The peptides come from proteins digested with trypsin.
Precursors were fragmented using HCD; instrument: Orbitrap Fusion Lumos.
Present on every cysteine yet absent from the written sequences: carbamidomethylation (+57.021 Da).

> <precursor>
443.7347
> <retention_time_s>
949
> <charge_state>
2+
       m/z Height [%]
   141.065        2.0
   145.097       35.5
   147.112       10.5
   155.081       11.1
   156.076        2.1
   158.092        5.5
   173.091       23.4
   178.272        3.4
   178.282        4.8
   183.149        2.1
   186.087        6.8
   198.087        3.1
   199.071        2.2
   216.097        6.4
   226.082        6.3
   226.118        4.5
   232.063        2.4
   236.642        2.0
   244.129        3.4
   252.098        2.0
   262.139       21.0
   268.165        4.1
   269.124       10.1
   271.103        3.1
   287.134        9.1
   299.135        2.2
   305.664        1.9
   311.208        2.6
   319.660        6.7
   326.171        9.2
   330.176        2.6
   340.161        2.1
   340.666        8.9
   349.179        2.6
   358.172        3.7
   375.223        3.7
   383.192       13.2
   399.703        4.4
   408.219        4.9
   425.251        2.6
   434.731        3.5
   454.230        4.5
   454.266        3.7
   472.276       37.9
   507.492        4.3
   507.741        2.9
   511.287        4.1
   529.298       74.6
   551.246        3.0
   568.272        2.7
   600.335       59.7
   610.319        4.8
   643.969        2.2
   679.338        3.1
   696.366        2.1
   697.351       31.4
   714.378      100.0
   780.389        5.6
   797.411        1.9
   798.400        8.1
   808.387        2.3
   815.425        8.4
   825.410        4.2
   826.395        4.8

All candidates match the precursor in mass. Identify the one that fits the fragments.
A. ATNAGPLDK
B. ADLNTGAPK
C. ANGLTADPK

The answer is ATNAGPLDK, option A. Matched fragment ions of the b and y series: 13 for A, 3 for B and 4 for C.

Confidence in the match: 99%
Peaks accounted for: 147.11 = y1; 262.14 = y2; 375.22 = y3; 472.28 = y4; 236.64 = y4 2+; 529.30 = y5; 600.34 = y6; 714.38 = y7; 815.43 = y8; 408.22 = y8 2+; 173.09 = b2; 287.13 = b3; 358.17 = b4; 244.13 = y2-H2O; 454.27 = y4-H2O; 511.29 = y5-H2O; 696.37 = y7-H2O; 697.35 = y7-NH3; 349.18 = y7-NH3 2+; 797.41 = y8-H2O; 798.40 = y8-NH3; 399.70 = y8-NH3 2+; 155.08 = b2-H2O; 269.12 = b3-H2O; 340.16 = b4-H2O; 145.10 = a2; 330.18 = a4; 434.73 = precursor-H2O 2+; 158.09 = internal NA-CO; 186.09 = internal NA; 198.09 = internal TN-H2O; 216.10 = internal TN; 226.12 = internal AGP; 268.17 = internal GPL; 326.17 = internal PLD; 383.19 = internal GPLD